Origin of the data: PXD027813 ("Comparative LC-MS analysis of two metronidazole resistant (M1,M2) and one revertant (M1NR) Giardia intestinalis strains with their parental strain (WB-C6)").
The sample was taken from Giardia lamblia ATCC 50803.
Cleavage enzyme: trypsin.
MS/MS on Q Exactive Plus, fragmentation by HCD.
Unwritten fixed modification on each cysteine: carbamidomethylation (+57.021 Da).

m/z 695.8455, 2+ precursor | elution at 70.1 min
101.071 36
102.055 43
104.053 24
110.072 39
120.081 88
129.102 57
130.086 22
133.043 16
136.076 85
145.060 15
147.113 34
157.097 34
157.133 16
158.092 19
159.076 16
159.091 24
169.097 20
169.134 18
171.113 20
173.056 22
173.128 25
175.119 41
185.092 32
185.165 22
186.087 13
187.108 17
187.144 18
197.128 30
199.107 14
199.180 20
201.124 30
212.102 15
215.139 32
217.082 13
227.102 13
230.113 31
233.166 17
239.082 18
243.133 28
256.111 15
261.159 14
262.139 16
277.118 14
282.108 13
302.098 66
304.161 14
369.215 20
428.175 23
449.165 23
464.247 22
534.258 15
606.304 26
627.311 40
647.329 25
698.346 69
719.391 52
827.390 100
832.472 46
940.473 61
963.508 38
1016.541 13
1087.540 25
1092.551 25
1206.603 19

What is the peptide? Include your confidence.
  SPNEMILCSALR 99%

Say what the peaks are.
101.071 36 ?
102.055 43 immonium E
104.053 24 immonium M
110.072 39 ?
120.081 88 ?
129.102 57 ?
130.086 22 ?
133.043 16 immonium C(cam)
136.076 85 ?
145.060 15 ?
147.113 34 ?
157.097 34 a2
157.133 16 ?
158.092 19 y1-NH3
159.076 16 ?
159.091 24 ?
169.097 20 ?
169.134 18 ?
171.113 20 ?
173.056 22 ?
173.128 25 ?
175.119 41 y1
185.092 32 b2
185.165 22 ?
186.087 13 ?
187.108 17 ?
187.144 18 ?
197.128 30 ?
199.107 14 ?
199.180 20 ?
201.124 30 ?
212.102 15 ?
215.139 32 ?
217.082 13 ?
227.102 13 ?
230.113 31 ?
233.166 17 ?
239.082 18 ?
243.133 28 ?
256.111 15 ?
261.159 14 ?
262.139 16 ?
277.118 14 ?
282.108 13 b3-NH3
302.098 66 ?
304.161 14 ?
369.215 20 ?
428.175 23 b4
449.165 23 ?
464.247 22 ?
534.258 15 ?
606.304 26 y5
627.311 40 ?
647.329 25 ?
698.346 69 ?
719.391 52 y6
827.390 100 ?
832.472 46 y7
940.473 61 ?
963.508 38 y8
1016.541 13 ?
1087.540 25 ?
1092.551 25 y9
1206.603 19 y10

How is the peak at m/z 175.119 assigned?
The ion y1 accounts for m/z 175.119: the last residue (R), charge 1+.

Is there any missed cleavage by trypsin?
None.